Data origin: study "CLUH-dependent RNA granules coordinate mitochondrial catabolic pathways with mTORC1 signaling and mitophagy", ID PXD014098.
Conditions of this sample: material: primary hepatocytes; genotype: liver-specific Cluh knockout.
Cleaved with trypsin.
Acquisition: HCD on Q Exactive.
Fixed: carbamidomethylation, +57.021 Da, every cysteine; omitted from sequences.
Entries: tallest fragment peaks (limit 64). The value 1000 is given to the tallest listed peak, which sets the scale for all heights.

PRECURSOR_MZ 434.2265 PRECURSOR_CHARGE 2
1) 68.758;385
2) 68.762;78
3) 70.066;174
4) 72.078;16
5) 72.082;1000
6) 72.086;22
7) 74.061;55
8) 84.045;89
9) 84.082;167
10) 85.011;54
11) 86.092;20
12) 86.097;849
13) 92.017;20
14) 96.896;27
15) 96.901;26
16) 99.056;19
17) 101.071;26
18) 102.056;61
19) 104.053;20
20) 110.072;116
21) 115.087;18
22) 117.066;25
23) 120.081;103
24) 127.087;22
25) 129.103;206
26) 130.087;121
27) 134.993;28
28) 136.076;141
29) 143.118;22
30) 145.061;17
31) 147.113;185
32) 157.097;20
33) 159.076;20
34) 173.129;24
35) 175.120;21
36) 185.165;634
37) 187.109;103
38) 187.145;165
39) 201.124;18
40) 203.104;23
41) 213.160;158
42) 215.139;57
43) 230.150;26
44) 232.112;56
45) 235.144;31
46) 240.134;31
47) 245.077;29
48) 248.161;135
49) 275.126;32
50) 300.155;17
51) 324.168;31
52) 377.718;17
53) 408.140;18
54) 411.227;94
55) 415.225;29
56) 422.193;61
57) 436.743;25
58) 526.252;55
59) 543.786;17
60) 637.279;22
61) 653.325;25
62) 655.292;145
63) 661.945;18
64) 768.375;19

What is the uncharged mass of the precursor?
866.438 Da. Working: subtract the proton mass 1.00728 from the m/z, then multiply by 2.

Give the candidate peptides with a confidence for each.
VLEDYTK [confident, 99%]

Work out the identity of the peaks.
72.082 is V immonium, 74.061 is T immonium, 84.045 is E-H2O immonium, 84.082 is K-NH3 immonium, 86.097 is L/I immonium, 102.056 is E immonium, 129.103 is y1-H2O, 130.087 is y1-NH3, 136.076 is Y immonium, 147.113 is y1, 185.165 is a2, 213.160 is b2, 230.150 is y2-H2O, 245.077 is internal ED, 248.161 is y2, 408.140 is internal EDY, 411.227 is y3, 526.252 is y4, 637.279 is y5-H2O, 655.292 is y5, 768.375 is y6

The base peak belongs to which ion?
That peak, m/z 72.082, is V immonium: the immonium ion of valine.

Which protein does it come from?
Polyamine-transporting ATPase 13A3 (Atp13a3, Q5XF89), residues 670 to 676.

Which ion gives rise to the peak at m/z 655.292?
m/z 655.292: y5, the last 5 residues (EDYTK), charge 1+.